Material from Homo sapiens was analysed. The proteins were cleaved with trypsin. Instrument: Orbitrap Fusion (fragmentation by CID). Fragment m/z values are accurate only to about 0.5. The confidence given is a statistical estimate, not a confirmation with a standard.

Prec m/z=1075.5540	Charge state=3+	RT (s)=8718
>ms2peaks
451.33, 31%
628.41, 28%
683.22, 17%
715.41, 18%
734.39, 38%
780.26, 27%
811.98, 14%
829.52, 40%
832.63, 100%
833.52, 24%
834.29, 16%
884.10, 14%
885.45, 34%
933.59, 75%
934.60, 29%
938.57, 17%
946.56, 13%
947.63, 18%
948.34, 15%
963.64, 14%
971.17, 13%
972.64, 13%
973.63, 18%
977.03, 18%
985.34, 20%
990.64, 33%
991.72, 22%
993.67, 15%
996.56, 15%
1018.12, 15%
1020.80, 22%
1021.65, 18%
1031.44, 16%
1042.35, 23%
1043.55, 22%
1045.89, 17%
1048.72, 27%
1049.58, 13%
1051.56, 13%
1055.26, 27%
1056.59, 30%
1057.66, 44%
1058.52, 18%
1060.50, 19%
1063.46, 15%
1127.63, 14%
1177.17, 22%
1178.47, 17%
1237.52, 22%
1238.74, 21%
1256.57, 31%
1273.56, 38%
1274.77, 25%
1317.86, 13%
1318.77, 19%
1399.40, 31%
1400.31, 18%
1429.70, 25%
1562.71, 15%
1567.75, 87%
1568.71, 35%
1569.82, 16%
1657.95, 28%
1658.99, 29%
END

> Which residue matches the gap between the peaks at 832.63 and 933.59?
The gap comes to 100.96. The residue that fits is threonine (T), residue mass 101.05.

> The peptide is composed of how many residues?
The peptide has 25 residues.

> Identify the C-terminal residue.
Lysine, K.

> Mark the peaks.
{"y1 +K(tmtpro)": 451.33, "y4 +PDA": 734.39, "y5 +C(triox)": 885.45, "y7 +LE": 1127.63, "y8 +E": 1256.57, "y11 +PDV": 1567.75, "y14²⁺ +VEV": 948.34, "b5": 832.63, "b6 +T": 933.59, "b7 +G": 990.64, "b10 +PSV": 1273.56, "b12 +GV": 1429.70, "b12²⁺": 715.41, "b13²⁺ +E": 780.26, "b14 +V": 1657.95, "b14²⁺": 829.52, "b17²⁺ +PDV": 985.34, "y6-H2O": 996.56, "b7-H2O": 972.64, "b5 13C": 833.52, "b6 13C": 934.60, "b7 13C": 991.72, "y11 13C": 1568.71, "b14 13C": 1658.99}

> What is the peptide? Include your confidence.
* (tmtpro)-LEGDLTGPSVGVEVPDVELEC(triox)PDAK(tmtpro) (strong, 90%)

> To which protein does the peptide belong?
Neuroblast differentiation-associated protein AHNAK (AHNAK, Q09666), residues 1880 to 1904.

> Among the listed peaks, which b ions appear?
b5, b6, b7, b10, b12, b13, b14 and b17.